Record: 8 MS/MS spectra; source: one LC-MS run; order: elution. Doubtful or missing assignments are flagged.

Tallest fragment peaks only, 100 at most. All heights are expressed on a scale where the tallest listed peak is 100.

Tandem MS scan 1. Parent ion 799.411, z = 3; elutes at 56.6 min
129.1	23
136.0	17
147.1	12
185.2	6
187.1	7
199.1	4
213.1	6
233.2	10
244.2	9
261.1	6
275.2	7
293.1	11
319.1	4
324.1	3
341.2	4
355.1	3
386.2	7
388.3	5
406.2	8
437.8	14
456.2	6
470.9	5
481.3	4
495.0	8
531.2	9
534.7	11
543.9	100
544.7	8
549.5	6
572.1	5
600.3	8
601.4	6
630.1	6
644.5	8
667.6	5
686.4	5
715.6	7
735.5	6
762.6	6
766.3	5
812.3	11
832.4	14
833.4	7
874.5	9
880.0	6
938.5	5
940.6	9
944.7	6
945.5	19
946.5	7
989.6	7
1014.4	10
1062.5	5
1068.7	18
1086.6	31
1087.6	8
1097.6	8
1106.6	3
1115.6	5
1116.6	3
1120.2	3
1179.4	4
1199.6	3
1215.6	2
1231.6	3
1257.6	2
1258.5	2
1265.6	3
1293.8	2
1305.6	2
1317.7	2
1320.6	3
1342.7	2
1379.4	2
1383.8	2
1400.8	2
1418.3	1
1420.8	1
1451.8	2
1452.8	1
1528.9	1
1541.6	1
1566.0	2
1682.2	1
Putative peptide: LFTFHADIC[+47.9847]TLPDTEKQIKK [probable, 90%]
Mods: trioxidation on C9
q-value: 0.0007
Protein's organism: Bos taurus
Measured neutral mass: 2395.211 Da
Peak identities: 543.9 [y9++], 1086.6 [y9], 129.1 [y1-H2O], 945.5 [b8], 1068.7 [y18++], 437.8 [y7++], 832.4 [b7], 147.1 [y1], 812.3 [b14++], 233.2 [a2], 874.5 [y7], 940.6 [b16++], 1087.6 [y9 isotope], 600.3 [y10++], 644.5 [y5], 989.6 [y8], 946.5 [b8 isotope], 833.4 [b7 isotope], 275.2 [y2], 944.7 [y16++], 261.1 [b2], 388.3 [y3], 1179.4 [b10-H2O], 1199.6 [y10], 1451.8 [y12], 1452.8 [y12 isotope]

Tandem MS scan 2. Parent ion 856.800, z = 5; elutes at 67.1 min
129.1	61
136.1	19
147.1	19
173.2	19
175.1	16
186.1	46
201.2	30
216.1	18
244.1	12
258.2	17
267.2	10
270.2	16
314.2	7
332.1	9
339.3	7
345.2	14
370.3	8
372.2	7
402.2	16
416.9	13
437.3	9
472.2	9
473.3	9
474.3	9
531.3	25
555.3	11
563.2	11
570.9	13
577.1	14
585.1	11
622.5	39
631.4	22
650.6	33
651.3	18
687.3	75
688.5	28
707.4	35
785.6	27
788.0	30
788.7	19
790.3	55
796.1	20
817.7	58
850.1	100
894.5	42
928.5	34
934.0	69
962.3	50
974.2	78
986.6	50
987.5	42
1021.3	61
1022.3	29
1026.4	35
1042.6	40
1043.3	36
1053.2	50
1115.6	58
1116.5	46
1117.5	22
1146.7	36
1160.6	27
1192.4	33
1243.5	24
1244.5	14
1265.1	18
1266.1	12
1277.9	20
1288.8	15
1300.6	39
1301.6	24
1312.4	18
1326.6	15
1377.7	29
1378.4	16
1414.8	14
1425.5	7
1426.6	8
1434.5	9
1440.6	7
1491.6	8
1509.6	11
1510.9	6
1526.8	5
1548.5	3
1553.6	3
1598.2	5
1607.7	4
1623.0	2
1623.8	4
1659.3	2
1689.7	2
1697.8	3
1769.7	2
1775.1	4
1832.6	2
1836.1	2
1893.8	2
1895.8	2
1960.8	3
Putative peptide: ISSM[+15.9949]NSAHC[+47.9847]EHVEDEGESRYVLTDIIGKEEGIGVENLR [possible, 50%]; or ISSMNSAH[+15.9949]C[+47.9847]EHVEDEGESRYVLTDIIGKEEGIGVENLR [unlikely, 10%]; or ISSMNSAHC[+47.9847]EH[+15.9949]VEDEGESRYVLTDIIGKEEGIGVENLR [unlikely, 10%]
Positional isomers that this scan does not fully resolve.
Measured neutral mass: 4278.964 Da
Peak identities under the best match: 850.1 [y23+++], 974.2 [y26+++], 687.3 [y6], 1115.6 [y10], 986.6 [y9], 1053.2 [y28+++], 1116.5 [y10 isotope], 1300.6 [y12], 1146.7 [y30+++], 707.4 [b7], 928.5 [y17++], 788.0 [y21+++], 201.2 [b2], 1377.7 [b24++], 688.5 [y6 isotope], 531.3 [y4 or b5-H2O], 1243.5 [b11-H2O or y11], 1301.6 [y12 isotope], 631.4 [b11++], 136.1 [Y immonium], 173.2 [a2], 402.2 [y3], 175.1 [y1], 270.2 [b3-H2O or y2-H2O], 563.2 [b10++], 1434.5 [b25++], 1526.8 [y14], 1623.8 [y15-H2O]

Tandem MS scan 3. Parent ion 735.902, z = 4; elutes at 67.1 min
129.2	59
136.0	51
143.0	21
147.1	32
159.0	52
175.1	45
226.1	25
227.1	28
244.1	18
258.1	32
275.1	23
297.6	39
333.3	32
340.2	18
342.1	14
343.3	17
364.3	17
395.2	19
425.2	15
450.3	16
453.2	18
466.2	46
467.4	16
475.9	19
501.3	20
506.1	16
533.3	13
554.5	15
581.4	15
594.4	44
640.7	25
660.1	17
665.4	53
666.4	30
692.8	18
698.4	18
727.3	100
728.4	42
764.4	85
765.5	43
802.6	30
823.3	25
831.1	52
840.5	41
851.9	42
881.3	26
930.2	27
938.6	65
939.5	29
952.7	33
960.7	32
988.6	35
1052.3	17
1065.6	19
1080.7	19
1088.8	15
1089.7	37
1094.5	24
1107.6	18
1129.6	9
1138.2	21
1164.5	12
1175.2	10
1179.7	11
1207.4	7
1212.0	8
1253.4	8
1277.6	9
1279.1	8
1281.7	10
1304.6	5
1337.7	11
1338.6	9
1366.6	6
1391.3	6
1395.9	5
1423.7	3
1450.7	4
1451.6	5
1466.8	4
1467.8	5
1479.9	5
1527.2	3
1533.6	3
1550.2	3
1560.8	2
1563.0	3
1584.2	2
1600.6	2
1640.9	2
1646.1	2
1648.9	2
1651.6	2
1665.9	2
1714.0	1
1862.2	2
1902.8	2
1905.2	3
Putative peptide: RIPVQAVW[+15.9949]AGWGHASENPKLPELLQK [possible, 50%]; or RIPVQAVWAGW[+15.9949]GHASENPKLPELLQK [unlikely, 15%]
Positional isomers that this scan does not fully resolve.
Measured neutral mass: 2939.579 Da
Peak identities under the best match: 727.3 [y6], 764.4 [b7], 938.6 [b17++], 129.2 [a1 or y1-H2O], 665.4 [b6], 831.1 [y15++], 159.0 [W immonium], 136.0 [b2++], 466.2 [b4], 594.4 [b5], 765.5 [b7 isotope], 728.4 [y6 isotope], 851.9 [b23+++], 840.5 [y7], 297.6 [b5++], 952.7 [y17++], 333.3 [b6++], 147.1 [y1], 258.1 [y2-NH3], 802.6 [y14++], 666.4 [b6 isotope], 881.3 [b16++], 1094.5 [b10], 275.1 [y2], 501.3 [y4], 1065.6 [y9], 1107.6 [b20++], 698.4 [y12++], 364.3 [y6++], 467.4 [b4 isotope], 554.5 [y15+++], 533.3 [y9++], 1179.7 [y10], 1337.7 [b12], 1277.6 [b23++], 1338.6 [b12 isotope], 1129.6 [y20-H2O++], 1279.1 [y23-NH3++ or y23-H2O++], 1395.9 [y12], 1466.8 [y13]

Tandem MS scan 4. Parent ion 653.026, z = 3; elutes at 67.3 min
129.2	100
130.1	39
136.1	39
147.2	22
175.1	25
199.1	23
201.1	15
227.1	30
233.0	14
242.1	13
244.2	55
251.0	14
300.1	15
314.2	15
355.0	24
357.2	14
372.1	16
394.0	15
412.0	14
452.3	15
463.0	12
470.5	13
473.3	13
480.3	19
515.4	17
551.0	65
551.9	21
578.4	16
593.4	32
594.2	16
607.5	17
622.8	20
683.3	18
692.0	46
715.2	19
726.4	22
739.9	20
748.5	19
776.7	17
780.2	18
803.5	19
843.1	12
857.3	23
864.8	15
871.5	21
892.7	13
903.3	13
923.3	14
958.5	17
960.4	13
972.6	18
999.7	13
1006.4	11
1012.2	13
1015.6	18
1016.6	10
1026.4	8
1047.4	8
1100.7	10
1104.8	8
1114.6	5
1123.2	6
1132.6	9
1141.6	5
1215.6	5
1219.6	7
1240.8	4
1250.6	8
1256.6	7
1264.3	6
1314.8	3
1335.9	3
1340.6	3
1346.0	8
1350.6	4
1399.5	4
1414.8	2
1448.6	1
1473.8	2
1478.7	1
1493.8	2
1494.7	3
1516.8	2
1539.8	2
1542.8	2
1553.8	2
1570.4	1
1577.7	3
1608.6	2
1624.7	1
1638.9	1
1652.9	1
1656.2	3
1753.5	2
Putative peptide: AGTHILC[+47.9847]IKDMAGLLKPK [probable, 90%]
Mods: trioxidation on C7
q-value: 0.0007
Measured neutral mass: 1956.056 Da
Peak identities: 129.2 [b2 or y1-H2O], 551.0 [y10++ or b10++], 244.2 [y2], 593.4 [b6], 227.1 [y2-NH3], 857.3 [b16++ or b8], 147.2 [y1], 726.4 [y7 or b7-H2O], 739.9 [y13++], 480.3 [b5], 683.3 [y12++], 972.6 [y9], 607.5 [y11++ or b11-H2O++], 594.2 [b6 isotope], 864.8 [y15++], 452.3 [a5], 1100.7 [y10 or b10]

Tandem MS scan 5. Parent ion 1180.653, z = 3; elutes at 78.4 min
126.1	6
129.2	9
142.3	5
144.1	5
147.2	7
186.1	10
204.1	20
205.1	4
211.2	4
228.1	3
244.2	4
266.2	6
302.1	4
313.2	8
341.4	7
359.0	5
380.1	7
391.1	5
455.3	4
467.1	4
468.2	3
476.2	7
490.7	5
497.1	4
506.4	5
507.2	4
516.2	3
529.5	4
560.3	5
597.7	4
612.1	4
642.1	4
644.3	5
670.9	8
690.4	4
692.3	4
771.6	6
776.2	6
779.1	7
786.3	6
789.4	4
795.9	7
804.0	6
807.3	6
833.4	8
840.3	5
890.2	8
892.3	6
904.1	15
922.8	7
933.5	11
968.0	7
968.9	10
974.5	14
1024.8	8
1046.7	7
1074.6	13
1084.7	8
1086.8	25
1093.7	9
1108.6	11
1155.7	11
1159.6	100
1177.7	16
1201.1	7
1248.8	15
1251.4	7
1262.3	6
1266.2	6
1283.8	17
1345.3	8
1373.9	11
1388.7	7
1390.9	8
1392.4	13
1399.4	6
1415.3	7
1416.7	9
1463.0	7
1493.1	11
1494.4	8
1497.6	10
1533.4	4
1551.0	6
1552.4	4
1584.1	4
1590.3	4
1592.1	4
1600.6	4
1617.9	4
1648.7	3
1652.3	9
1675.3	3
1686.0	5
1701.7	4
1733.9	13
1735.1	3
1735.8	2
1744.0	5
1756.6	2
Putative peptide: IGGIGTVPVGRVETGVLKPGM[+15.9949]IVTFAPSNVTTEVK [unlikely, 20%]; or IGGIGTVPVGRVETGVLKP[+15.9949]GMIVTFAPSNVTTEVK [unlikely, 15%]
Positional isomers that this scan does not fully resolve.
Measured neutral mass: 3538.937 Da
Peak identities under the best match: 1283.8 [b26++], 904.1 [y17++], 974.5 [y9], 1733.9 [b18], 1392.4 [y13], 1373.9 [y26++], 1093.7 [y21-H2O++], 1345.3 [y25++], 1024.8 [y19++], 833.4 [b10-H2O], 380.1 [b5-H2O], 147.2 [y1], 476.2 [y4], 968.0 [y18++], 560.3 [y5-NH3], 1735.1 [b18 isotope]

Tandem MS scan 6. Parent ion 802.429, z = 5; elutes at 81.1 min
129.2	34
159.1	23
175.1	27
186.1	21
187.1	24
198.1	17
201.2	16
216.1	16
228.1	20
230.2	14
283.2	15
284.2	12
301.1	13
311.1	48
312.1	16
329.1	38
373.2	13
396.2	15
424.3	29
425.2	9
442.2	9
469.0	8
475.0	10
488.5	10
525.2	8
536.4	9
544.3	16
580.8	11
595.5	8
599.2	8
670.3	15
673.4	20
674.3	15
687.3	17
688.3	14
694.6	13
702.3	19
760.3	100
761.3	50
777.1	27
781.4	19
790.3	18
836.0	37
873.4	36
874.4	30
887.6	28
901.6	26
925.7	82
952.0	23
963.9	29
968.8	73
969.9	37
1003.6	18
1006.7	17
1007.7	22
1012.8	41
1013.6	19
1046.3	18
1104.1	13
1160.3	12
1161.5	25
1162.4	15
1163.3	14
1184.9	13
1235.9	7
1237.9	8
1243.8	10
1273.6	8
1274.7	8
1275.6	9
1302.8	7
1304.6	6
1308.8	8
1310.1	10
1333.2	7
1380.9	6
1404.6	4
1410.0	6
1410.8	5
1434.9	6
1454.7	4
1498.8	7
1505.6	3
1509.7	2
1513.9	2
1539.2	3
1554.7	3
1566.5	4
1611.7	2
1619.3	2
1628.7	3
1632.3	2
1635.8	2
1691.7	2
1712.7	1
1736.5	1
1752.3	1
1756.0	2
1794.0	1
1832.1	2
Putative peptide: GKDTNGSQFFIITKPTPHLDGLHVVFGQVISGQDVVR with an M+1 precursor [likely, 65%]; or GKDTN[+0.9840]GSQFFIITKPTPHLDGLHVVFGQVISGQDVVR [unlikely, 15%]
The extra dalton could be deamidation or an isotope peak.
Measured neutral mass: 4007.109 Da (M+1 peak)
Peak identities under the best match: 760.3 [y7], 761.3 [y7 isotope], 1012.8 [b28+++], 836.0 [b23+++], 873.4 [y8], 175.1 [y1], 187.1 [y3++], 186.1 [b2], 673.4 [y6], 702.3 [y13++], 790.3 [b22+++], 283.2 [b3-H2O], 1184.9 [b22++], 373.2 [y3], 301.1 [b3], 488.5 [y4], 599.2 [y5-NH3], 1274.7 [y35+++], 1308.8 [b12], 1235.9 [y23++], 1302.8 [b24++], 1304.6 [y12]

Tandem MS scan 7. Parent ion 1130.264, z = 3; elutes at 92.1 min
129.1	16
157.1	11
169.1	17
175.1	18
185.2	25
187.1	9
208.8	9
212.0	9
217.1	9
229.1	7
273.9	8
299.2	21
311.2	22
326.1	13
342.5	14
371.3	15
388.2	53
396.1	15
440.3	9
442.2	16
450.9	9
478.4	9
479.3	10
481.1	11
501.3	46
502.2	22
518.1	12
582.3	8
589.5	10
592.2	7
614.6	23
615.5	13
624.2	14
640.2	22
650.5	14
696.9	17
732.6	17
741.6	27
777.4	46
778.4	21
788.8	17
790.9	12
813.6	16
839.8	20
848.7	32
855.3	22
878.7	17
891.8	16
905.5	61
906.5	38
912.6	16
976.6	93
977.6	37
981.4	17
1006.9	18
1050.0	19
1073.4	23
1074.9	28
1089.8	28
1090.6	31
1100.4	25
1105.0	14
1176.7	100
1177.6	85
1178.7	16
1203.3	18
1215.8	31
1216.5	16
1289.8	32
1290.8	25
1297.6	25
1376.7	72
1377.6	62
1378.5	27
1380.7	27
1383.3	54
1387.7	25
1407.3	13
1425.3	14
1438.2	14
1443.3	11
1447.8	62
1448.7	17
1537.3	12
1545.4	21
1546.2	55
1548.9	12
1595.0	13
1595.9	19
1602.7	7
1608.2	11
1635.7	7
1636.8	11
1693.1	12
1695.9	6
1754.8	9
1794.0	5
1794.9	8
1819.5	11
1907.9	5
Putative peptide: IANPVEGSNDRQVTITGSTASISLAQ[+0.9840]YLINVR [probable, 85%]
Mods: deamidation on Q26
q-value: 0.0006
Measured neutral mass: 3387.770 Da
Peak identities: 1177.6 [y10], 1447.8 [y27++], 1546.2 [y29++], 1383.3 [y26++], 388.2 [y3], 501.3 [y4], 777.4 [y6], 906.5 [y7], 977.6 [y8], 848.7 [b16++], 1090.6 [y9], 1380.7 [b13], 741.6 [b14++], 1290.8 [y11], 1297.6 [b26-H2O++], 185.2 [b2], 299.2 [b3], 778.4 [y6 isotope], 1050.0 [b21++], 1006.9 [b20++], 175.1 [y1], 1448.7 [y13], 1178.7 [y10 isotope], 396.1 [b4], 624.2 [b6], 1636.8 [y15], 1608.2 [b31++], 157.1 [y1-H2O or a2], 589.5 [y10++], 1794.9 [y17], 1602.7 [y30++], 1695.9 [b16], 1907.9 [y18]

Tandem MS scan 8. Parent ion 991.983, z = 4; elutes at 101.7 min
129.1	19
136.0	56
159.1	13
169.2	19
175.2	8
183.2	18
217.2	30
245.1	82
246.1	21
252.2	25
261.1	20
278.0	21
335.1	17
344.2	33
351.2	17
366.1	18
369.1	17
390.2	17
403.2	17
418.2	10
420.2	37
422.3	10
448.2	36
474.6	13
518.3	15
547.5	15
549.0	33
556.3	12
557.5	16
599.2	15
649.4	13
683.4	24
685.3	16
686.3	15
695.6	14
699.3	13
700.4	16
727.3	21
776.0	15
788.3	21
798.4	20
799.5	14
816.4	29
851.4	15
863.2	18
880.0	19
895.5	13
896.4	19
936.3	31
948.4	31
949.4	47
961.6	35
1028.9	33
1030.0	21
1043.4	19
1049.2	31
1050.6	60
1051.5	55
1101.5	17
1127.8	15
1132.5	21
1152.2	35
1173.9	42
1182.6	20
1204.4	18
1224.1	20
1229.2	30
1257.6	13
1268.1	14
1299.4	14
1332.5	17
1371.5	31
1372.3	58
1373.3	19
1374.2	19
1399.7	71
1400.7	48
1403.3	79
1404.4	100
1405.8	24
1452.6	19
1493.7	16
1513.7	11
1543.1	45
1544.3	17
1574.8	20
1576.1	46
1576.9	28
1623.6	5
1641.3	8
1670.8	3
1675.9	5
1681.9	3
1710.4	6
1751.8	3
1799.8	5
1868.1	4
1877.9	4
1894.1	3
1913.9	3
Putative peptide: IGYNPATVPFVPISGWHGDNM[+15.9949]LEASTNMPWFKGWK with an M+1 precursor [possible, 55%]; or IGYNPATVPFVPISGWHGDNMLEASTNM[+15.9949]PWFKGWK with an M+1 precursor [unlikely, 20%]; or IGYNPATVPFVPISGW[+15.9949]HGDNMLEASTNMPWFKGWK with an M+1 precursor [unlikely, 10%]
Positional isomers that this scan does not fully resolve.
Measured neutral mass: 3963.903 Da (M+1 peak)
Peak identities under the best match: 1403.3 [y24++], 1050.6 [y27+++], 136.0 [Y immonium], 448.2 [b4], 948.4 [y7], 816.4 [b8], 1574.8 [y27++], 798.4 [b8-H2O], 1043.4 [b10-NH3], 896.4 [b9-NH3], 129.1 [y1-H2O], 1452.6 [y12], 390.2 [y3], 700.4 [b7-NH3], 518.3 [y4], 599.2 [b6-NH3], 851.4 [y6], 159.1 [W immonium], 895.5 [b9-H2O], 699.3 [b7-H2O], 1513.7 [b15], 1641.3 [b30-H2O++], 1710.4 [y30++], 1681.9 [b16-H2O], 1894.1 [b18]

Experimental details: The specimen is from Xenopus laevis. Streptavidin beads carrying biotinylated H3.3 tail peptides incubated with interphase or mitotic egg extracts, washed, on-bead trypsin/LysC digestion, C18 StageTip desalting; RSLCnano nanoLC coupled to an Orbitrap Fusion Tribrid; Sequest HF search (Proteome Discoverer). The sample: material: egg extract; extract: biotinylated H3.3 N-terminal tail peptide pull-down, streptavidin beads. The proteins had been digested by trypsin. Fragmentation method: HCD. Fragment masses are of low resolution, good to about 0.5 m/z.